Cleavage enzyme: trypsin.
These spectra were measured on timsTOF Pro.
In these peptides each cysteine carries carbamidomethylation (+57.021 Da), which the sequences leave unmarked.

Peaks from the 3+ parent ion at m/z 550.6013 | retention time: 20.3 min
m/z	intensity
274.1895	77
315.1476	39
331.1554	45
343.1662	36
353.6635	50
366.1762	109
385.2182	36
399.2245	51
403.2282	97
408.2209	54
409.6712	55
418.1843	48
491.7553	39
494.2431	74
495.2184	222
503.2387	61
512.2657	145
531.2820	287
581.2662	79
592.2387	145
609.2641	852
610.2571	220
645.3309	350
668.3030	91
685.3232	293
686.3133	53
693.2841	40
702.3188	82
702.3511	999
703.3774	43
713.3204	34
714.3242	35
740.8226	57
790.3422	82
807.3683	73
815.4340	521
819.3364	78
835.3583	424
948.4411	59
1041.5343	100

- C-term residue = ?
  Residue: arginine (R).

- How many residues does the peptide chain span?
  Length: 14 residues.

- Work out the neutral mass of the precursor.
  A neutral mass of 1648.782 Da follows from (m/z − 1.00728) × 3.

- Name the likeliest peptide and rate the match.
  DIHENPELGNQEVR - confident, 99%

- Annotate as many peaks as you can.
  - 274.1895: y2
- 403.2282: y3
- 531.2820: y4
- 645.3309: y5
- 702.3511: y6
- 815.4340: y7
- 408.2209: y7(2+)
- 1041.5343: y9
- 366.1762: b3
- 495.2184: b4
- 609.2641: b5
- 353.6635: b6(2+)
- 835.3583: b7
- 418.1843: b7(2+)
- 948.4411: b8
- 503.2387: b9(2+)
- 385.2182: y3-H2O
- 685.3232: y6-NH3
- 343.1662: y6-NH3(2+)
- 399.2245: y7-H2O(2+)
- 512.2657: y9-H2O(2+)
- 592.2387: b5-NH3
- 409.6712: b7-NH3(2+)
- 581.2662: a5

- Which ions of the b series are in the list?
  b3, b4, b5, b6, b7, b8 and b9.